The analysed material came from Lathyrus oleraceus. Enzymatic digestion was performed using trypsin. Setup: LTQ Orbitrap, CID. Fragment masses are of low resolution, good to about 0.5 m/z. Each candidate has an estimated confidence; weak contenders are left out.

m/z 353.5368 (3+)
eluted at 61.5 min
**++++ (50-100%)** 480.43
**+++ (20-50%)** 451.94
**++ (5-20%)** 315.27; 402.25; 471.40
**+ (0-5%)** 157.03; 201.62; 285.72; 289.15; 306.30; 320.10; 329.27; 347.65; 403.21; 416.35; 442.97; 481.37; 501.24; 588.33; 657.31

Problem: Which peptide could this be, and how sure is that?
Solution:
* VGADKSVINR: 0.99

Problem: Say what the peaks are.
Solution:
y(2) 289.15
y(3) 402.25
y(5) 588.33
y(7)(2+) 416.35
y(8)(2+) 451.94
y(9)(2+) 480.43
b(7) 657.31
y(3)+i 403.21

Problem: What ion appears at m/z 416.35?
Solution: m/z 416.35 represents y(7)(2+), namely the last 7 residues (DKSVINR), charge 2+.